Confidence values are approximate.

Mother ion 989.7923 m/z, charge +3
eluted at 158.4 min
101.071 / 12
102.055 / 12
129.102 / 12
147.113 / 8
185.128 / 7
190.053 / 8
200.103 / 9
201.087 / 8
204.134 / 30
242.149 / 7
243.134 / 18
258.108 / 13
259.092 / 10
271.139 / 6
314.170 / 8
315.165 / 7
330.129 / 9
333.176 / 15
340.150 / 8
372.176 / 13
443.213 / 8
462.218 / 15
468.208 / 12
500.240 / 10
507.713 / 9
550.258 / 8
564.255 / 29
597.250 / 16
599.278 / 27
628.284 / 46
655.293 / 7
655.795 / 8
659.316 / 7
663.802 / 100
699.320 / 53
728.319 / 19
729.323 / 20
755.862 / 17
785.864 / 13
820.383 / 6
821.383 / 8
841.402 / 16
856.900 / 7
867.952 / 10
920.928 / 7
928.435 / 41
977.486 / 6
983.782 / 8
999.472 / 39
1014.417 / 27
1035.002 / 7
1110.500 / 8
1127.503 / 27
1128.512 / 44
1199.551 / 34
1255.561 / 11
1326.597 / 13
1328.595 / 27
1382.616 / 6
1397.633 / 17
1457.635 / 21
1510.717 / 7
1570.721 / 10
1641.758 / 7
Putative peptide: (pyro)-QVEQEKC(cam)EIQAALEEAEASLEHEEGK
Conf.: 50%
Other contenders: (pyro)-QVEQEKC(cam)ELQAALEEAEASLEHEEGK, probability 50%
Precursor neutral mass: 2966.355 Da
Assigned peaks (best match): y1+ = 147.113, y2+ = 204.134, y3+ = 333.176, y4+ = 462.218, y5+ = 599.278, y6+ = 728.319, y7+ = 841.402, y8+ = 928.435, y9+ = 999.472, y9++ = 500.240, y10+ = 1128.512, y11+ = 1199.551, y12+ = 1328.595, y13+ = 1457.635, y13++ = 729.323, y14+ = 1570.721, y14++ = 785.864, y15+ = 1641.758, y15++ = 821.383, y16++ = 856.900, y17++ = 920.928, b3+ = 340.150, b4+ = 468.208, b5+ = 597.250, b8+ = 1014.417, b8++ = 507.713, b9+ = 1127.503, b9++ = 564.255, b10+ = 1255.561, b10++ = 628.284, b11+ = 1326.597, b11++ = 663.802, b12+ = 1397.633, b12++ = 699.320, b13+ = 1510.717, b13++ = 755.862, b14++ = 820.383, b24++ = 1382.616, y1-H2O+ = 129.102, y3-H2O+ = 315.165, y10-H2O+ = 1110.500, y12-H2O++ = 655.795, b11-NH3++ = 655.293, prec-H2O+++ = 983.782, int(AL) = 185.128, int(QA) = 200.103, int(EA) = 201.087, int(IQ) = 242.149, int(EI) = 243.134, int(EQ) = 258.108, int(EE) = 259.092, int(QAA) = 271.139, int(ALE) = 314.170, int(EEA) = 330.129, int(LEE) = 372.176, int(ALEE) = 443.213, imm Q = 101.071, imm E = 102.055

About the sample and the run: This one is from Homo sapiens. Cell proteome digests analysed on a Q Exactive Plus, either as one unfractionated run or after strong cation exchange (SCX) peptide fractionation. Experimental condition: method: strong cation exchange fractionation; extract: strong cation exchange peptide fraction; fraction: SCX fraction 4. Protease used: trypsin. The fragments were produced by HCD.